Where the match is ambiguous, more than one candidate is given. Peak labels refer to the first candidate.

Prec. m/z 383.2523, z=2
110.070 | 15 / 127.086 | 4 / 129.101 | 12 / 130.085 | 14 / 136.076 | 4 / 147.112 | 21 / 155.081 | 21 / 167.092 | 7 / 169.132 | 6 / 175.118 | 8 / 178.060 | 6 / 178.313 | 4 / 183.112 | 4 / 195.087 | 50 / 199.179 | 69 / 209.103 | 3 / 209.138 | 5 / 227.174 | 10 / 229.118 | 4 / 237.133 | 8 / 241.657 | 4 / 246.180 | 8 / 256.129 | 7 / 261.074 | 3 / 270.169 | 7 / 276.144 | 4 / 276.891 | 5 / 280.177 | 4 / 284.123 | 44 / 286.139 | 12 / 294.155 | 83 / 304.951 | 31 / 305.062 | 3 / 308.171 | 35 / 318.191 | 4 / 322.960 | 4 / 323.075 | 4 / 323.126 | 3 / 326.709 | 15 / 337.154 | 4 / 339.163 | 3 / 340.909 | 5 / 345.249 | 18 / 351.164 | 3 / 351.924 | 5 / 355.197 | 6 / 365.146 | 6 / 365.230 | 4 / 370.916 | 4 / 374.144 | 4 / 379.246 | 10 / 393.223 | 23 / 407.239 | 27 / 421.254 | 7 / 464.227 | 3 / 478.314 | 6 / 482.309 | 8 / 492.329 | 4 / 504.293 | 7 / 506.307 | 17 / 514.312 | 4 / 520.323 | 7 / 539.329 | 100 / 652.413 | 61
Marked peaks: 110.070: Imm-H; 129.101: y1-H2O+; 130.085: y1-NH3+; 147.112: y1+; 167.092: internal GH-CO; 195.087: internal GH; 199.179: a2+; 209.138: internal HV-CO; 227.174: b2+; 237.133: internal HV; 241.657: y4++; 246.180: y2+; 270.169: y5++; 294.155: internal GHV; 308.171: internal LGH; 326.709: y6++; 345.249: y3+; 393.223: internal GHVV; 407.239: internal LGHV; 421.254: b4+; 482.309: y4+; 492.329: a5+; 520.323: b5+; 539.329: y5+; 652.413: y6+
Call: LLGHVVK [0.99]
Molecular formula: C36H64N10O8
Calculated mass: 764.4909 Da
Precursor error: -1.1 ppm
Cleavages seen: 6 of 6
Order not fixed by the main ion series: none

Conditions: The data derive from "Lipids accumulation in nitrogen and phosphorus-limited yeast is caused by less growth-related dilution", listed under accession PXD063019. The study covers Yarrowia lipolytica and Rhodotorula toruloides. The sample: strain: IFO0880; material: cells; method: label-free data-dependent acquisition, Orbitrap Fusion Lumos. Digestion enzyme: trypsin. Fragmentation technique: HCD.